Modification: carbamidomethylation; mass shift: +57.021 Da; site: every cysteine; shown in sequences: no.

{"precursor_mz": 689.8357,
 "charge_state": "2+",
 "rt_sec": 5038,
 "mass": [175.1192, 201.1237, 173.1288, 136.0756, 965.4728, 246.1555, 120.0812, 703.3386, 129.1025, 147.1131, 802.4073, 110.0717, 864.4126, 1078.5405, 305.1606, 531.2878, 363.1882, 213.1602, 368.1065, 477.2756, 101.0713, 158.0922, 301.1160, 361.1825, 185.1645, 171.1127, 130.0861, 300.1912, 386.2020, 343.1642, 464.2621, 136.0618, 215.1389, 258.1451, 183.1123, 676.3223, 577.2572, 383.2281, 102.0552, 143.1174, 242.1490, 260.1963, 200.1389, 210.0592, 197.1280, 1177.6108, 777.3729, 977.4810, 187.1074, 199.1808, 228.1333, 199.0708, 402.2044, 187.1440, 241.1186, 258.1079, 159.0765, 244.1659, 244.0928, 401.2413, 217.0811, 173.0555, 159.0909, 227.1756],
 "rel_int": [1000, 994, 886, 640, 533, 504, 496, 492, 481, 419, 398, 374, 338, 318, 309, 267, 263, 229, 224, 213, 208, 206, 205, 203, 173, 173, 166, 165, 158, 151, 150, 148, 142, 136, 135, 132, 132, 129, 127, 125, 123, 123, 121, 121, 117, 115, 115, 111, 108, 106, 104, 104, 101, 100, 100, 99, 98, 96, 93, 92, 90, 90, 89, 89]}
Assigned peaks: y1 +R (175.1192) | y4 +IQD (531.2878) | y6 +GD (703.3386) | y7 +V (802.4073) | y8 +Y (965.4728) | y9 +L (1078.5405) | b2 +GD (173.0555) | b3 +A (244.0928) | b4 +G (301.1160) | b6 +LY (577.2572) | b7 +V (676.3223) | y1-17 (158.0922) | y6-18^2 (343.1642) | internal AGL (242.1490) | imm Q (101.0713) | imm Y (136.0756)
Top candidate: GDAGLYVGDIQDR (99%)
Modified residues: none | Chemical formula: C58H91N17O22 | Theoretical neutral mass: 1377.6525 Da | Precursor mass error: +3.2 ppm | Explained intensity: 33% | Bond coverage: 8 of 12 | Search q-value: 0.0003 | From protein: DiSHevelled related (dsh-2, Q18239) | Position in protein: 384-396 | Observed mass: 1377.657 Da | Order not shown by the fragments: G1-D2, G8-D9, I10-D12
Probably co-isolated: TVVTLSTVTDDAR (2+), giving b2 (201.1237) | y2 (246.1555) | b3 (300.1912) | y3 (361.1825) | b4 (401.2413) | y7 (777.3729) | y11 (1177.6108)

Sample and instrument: Species listed for the study: Caenorhabditis elegans and Homo sapiens. Proteolytic enzyme: trypsin. Instrument: Q Exactive HF, HCD.